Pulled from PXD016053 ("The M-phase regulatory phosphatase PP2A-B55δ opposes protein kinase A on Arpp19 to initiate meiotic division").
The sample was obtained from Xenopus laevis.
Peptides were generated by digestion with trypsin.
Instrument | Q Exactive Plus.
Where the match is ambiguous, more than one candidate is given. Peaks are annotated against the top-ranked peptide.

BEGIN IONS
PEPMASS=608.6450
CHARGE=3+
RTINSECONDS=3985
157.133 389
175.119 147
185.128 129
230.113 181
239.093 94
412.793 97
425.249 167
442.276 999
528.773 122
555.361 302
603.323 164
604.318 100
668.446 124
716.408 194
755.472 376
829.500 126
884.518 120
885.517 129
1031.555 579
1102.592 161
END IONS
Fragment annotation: 175.12 -> y(1), 442.28 -> y(4), 555.36 -> y(5), 668.45 -> y(6), 755.47 -> y(7), 884.52 -> y(8), 230.11 -> b(2), 425.25 -> y(4)-NH3, 885.52 -> y(8) M+1
Ranked matches:
#1 TQYSSEMLESLLPGIR, 90%
Calculated monoisotopic mass: 1822.9135 Da
Precursor mass error: -0.2 ppm
Cleavages seen: 7 of 15
Order not fixed by the main ion series: T1-Q2, Y3-L8, P13-I15
Apparently also in the isolation window: LASDLLEWIR, 2+, precursor 608.34. Ions: 185.13 -> b(2), 603.32 -> y(4), 716.41 -> y(5), 1031.56 -> y(8), 1102.59 -> y(9)